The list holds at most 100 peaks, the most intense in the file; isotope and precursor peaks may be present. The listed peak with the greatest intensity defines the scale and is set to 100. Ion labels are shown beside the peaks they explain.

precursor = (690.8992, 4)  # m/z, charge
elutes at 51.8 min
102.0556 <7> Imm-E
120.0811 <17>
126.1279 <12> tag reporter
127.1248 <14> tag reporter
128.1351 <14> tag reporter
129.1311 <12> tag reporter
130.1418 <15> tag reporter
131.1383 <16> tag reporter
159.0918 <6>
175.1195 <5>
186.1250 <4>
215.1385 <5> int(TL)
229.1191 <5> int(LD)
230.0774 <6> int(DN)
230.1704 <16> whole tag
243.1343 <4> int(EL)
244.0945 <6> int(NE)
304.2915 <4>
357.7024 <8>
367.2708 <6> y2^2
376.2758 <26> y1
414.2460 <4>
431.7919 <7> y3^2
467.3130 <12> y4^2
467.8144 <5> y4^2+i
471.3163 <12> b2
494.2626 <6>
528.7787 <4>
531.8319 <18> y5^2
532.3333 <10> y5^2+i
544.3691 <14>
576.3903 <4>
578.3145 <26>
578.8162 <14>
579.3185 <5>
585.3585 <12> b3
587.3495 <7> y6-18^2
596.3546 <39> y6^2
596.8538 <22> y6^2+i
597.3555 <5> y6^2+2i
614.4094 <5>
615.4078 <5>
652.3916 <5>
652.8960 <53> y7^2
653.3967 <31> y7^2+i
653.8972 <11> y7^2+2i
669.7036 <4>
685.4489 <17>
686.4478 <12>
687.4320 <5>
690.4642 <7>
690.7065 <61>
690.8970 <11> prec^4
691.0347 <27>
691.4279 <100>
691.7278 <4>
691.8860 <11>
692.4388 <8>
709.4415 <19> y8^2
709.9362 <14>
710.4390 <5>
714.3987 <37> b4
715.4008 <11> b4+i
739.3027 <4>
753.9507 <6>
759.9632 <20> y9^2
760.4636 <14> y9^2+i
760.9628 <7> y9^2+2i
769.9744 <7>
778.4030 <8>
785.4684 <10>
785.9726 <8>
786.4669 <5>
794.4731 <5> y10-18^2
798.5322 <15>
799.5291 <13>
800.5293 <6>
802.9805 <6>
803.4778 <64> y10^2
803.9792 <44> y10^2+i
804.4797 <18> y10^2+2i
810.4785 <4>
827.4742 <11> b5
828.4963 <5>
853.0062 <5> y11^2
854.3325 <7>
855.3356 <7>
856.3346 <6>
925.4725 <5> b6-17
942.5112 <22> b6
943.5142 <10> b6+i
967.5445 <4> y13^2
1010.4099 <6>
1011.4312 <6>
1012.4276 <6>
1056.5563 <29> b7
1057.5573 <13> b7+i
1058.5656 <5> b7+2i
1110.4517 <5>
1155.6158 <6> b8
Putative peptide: [TMT6plex]-LQNELDNVSTLLEEAEK[TMT6plex]K[TMT6plex]
Certainty: 0.99
Mods: a TMT 6/10/11-plex tag on the N-terminus, a TMT 6/10/11-plex tag on K17 and a TMT 6/10/11-plex tag on K18; Theoretical neutral mass: 2759.5525 Da; Share of listed intensity explained: 58%; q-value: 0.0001; Protein: Myosin-10 (Myh10, Q9JLT0); Measured neutral mass: 2759.568 Da; Residues whose order the peaks leave open: L1-Q2

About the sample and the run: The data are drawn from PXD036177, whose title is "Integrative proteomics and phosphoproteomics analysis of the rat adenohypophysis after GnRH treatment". Source organism: Rattus norvegicus. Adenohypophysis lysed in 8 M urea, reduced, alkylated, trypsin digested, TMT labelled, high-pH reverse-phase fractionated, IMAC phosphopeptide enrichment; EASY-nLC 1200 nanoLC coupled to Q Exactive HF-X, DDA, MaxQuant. Recorded for this sample: material: adenohypophysis; multiplexed conditions: negative control and GnRH (gonadorelin) treated. The sample was digested using trypsin. Spectra were acquired by HCD fragmentation.